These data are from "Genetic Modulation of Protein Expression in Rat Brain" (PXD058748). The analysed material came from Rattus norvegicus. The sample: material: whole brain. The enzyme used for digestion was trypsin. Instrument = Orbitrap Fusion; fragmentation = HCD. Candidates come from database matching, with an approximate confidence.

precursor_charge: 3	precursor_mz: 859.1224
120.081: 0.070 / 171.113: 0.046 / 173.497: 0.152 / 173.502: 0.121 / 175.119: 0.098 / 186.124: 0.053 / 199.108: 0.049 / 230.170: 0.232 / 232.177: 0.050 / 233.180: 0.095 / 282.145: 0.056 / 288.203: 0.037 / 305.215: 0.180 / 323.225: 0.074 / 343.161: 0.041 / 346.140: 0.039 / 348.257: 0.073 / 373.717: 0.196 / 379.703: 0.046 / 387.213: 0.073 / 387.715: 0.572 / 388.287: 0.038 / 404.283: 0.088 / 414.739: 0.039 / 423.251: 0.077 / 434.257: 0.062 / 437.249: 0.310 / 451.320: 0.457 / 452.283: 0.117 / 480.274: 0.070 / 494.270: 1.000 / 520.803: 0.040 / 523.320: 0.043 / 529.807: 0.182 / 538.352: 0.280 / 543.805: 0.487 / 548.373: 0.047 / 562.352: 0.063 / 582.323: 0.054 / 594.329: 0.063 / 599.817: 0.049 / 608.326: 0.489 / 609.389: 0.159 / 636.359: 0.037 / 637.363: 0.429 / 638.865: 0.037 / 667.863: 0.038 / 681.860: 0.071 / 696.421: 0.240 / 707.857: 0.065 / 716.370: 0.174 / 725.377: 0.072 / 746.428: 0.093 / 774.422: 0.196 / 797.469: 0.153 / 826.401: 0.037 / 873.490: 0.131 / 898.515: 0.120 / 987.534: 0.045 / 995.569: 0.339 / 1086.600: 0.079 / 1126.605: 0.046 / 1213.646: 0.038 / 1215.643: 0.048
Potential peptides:
1) (+304.21)-FANHVNVEFSMPTTSASK(+304.21) - confident, 99%
Matched intensity: 73%
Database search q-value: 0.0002
From protein: Stonin-2 (Ston2, D4AB66)
Position in protein: 824-841
Precursor neutral mass: 2574.345 Da
Order not fixed by the main ion series: none
Fragment matches:
ion	m/z
b6 2+	494.27
b4 2+	387.72
b8 2+	608.33
b7 2+	543.81
y1	451.32
b3	637.36
y7	995.57
b5 2+	437.25
y2	538.35
y4	696.42
b4	774.42
tag ion	305.22
b10-H2O 2+	716.37
y3	609.39
y5	797.47
b5	873.49
y6	898.52
b1	452.28
a4	746.43
b7	1086.60
b10 2+	725.38
b9 2+	681.86
imm F	120.08
int. PT	199.11
b8-NH3 2+	599.82
b8	1215.64
y8	1126.61
int. PT-CO	171.11
b6	987.53
b2	523.32
int. NVE	343.16
y9	1213.65